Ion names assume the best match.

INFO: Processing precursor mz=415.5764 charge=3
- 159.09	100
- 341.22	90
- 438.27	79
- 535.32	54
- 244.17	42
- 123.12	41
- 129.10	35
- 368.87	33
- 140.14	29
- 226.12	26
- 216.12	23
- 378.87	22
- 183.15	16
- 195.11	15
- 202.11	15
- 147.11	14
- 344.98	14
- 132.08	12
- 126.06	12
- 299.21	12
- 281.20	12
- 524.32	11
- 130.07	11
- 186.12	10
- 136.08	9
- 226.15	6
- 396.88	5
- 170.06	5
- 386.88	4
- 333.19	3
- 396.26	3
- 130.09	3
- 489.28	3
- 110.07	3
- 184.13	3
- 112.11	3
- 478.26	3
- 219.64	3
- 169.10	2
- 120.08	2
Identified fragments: y1 147.11; y2 244.17; y3 341.22; y4 438.27; y4++ 219.64; y5 535.32; b2 186.12; b3 299.21; b4 396.26; b5 524.32; y1-H2O 129.10; y1-NH3 130.09; y2-H2O 226.15; b2-NH3 169.10; b3-H2O 281.20; PP internal 195.11; PQ internal 226.12; imm W 159.09
Best match: GKLPQWPPPPK 99%
PTMs: none | Explained intensity: 66% | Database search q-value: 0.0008 | Source protein: non-specific serine/threonine protein kinase (A0A913YCT5) | Residues: 17500-17510 | Protein's organism: Exaiptasia diaphana | Order taken from the database: G1-K2

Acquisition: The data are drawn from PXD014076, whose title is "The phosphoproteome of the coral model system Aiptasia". Species of origin: Exaiptasia diaphana. Recorded for this sample: material: whole anemones; extract: TiO2 phosphopeptide enrichment after high pH fractionation. Digestion enzyme: trypsin. Fragment m/z values are singly charged equivalents where a charge could be assigned, and as recorded otherwise.